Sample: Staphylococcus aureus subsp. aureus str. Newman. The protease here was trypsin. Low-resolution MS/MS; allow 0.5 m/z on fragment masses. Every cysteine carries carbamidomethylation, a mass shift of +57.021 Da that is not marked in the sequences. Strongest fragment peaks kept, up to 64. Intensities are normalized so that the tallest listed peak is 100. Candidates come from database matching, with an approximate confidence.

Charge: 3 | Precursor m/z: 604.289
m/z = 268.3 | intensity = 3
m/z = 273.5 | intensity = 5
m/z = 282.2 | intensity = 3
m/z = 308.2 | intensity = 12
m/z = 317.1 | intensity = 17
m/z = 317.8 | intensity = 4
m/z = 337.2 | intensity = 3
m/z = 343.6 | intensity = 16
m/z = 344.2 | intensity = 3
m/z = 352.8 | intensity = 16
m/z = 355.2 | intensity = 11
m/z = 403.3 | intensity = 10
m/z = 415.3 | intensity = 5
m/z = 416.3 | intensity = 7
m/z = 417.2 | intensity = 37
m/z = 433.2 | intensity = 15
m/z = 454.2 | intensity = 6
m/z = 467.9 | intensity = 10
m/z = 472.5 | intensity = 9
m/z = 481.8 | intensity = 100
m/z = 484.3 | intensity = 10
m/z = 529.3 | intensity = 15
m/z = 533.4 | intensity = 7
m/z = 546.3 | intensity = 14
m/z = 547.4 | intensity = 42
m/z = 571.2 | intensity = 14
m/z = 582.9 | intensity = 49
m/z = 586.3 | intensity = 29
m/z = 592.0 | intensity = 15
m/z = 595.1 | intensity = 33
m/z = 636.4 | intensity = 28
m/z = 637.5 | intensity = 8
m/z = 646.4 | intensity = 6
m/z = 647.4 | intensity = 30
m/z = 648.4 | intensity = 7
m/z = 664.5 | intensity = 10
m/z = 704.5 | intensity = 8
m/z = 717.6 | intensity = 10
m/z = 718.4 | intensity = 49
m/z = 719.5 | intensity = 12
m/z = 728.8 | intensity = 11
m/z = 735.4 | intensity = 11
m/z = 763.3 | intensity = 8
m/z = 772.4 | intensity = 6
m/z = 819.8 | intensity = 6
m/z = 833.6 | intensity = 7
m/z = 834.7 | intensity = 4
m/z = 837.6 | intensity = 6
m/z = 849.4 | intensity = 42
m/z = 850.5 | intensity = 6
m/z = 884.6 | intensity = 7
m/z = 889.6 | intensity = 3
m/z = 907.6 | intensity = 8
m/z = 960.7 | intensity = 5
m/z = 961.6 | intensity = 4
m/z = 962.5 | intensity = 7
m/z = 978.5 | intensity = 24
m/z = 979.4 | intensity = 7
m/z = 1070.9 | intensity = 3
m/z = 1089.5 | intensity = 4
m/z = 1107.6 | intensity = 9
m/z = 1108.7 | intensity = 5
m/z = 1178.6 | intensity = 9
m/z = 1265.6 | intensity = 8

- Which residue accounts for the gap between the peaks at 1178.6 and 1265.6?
  They sit 87.0 apart, and that matches serine (S) (residue mass 87.0).

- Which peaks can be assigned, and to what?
  268.3 -> y2 +LK[Label:13C(6)15N(2)], 355.2 -> y3 +S, 484.3 -> y4 +E, 647.4 -> y5 +Y, 718.4 -> y6 +A, 849.4 -> y7 +M, 978.5 -> y8 +E, 1107.6 -> y9 +E, 1178.6 -> y10 +A, 1265.6 -> y11 +S, 837.6 -> y15²⁺, 433.2 -> b4, 546.3 -> b5 +L, 317.1 -> b6²⁺ +S, 704.5 -> b7 +A, 352.8 -> b7²⁺, 417.2 -> b8²⁺ +E, 962.5 -> b9 +E, 481.8 -> b9²⁺, 547.4 -> b10²⁺ +M, 582.9 -> b11²⁺ +A, 664.5 -> b12²⁺ +Y, 728.8 -> b13²⁺ +E, 772.4 -> b14²⁺ +S, 337.2 -> y3-H2O, 1089.5 -> y9-H2O, 415.3 -> b4-H2O, 763.3 -> b14-H2O²⁺, 819.8 -> b15-H2O²⁺, 648.4 -> y5 13C, 719.5 -> y6 13C, 850.5 -> y7 13C, 979.4 -> y8 13C, 1108.7 -> y9 13C

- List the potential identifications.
  HASHLSAEEMAYESLK[Label:13C(6)15N(2)]
How sure: very strong

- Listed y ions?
  y2, y3, y4, y5, y6, y7, y8, y9, y10, y11 and y15.